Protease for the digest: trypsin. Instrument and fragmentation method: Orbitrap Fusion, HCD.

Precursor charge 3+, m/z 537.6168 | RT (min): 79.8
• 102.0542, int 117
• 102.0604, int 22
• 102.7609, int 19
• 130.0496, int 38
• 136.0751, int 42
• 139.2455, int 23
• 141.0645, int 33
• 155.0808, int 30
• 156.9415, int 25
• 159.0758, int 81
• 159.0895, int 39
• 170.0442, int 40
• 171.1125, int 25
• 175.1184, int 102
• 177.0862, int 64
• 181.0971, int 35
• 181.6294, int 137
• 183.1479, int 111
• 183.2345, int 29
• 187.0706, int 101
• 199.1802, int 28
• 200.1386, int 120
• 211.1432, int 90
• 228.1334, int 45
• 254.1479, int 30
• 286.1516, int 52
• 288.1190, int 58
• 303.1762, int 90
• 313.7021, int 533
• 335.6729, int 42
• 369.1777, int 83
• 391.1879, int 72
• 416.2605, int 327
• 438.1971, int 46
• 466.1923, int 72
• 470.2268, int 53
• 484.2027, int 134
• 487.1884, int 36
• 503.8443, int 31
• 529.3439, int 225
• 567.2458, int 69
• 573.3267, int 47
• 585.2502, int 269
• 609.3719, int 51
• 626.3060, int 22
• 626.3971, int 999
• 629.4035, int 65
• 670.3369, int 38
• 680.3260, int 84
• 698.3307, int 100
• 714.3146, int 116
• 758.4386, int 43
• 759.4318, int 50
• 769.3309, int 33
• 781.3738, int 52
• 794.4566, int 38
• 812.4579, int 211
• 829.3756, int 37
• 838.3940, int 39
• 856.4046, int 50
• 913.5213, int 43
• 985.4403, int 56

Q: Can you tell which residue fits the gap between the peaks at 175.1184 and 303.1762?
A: The interval measures 128.0578 and matches glutamine (Q), residue mass 128.0586.

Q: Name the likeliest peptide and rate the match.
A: TPGVDDITGEPLIQR, probability 0.98

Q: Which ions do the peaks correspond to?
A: 102.05 imm E, 141.06 internal TG-18, 155.08 internal PG, 159.08 internal TG, 171.11 a(2), 175.12 y(1), 181.10 b(2)-18, 183.15 internal PL-28, 187.07 internal GE, 211.14 internal PL, 228.13 a(3), 254.15 internal PGV, 286.15 y(2)-17, 288.12 internal TGE, 303.18 y(2), 313.70 y(5)^2, 369.18 internal PGVD, 416.26 y(3), 470.23 b(5), 484.20 internal PGVDD, 529.34 y(4), 567.25 b(6)-18, 585.25 b(6), 609.37 y(5)-17, 626.40 y(5), 670.34 a(7), 680.33 b(7)-18, 698.33 b(7), 781.37 b(8)-18, 794.46 y(7)-18, 812.46 y(7), 838.39 b(9)-18, 856.40 b(9), 985.44 b(10)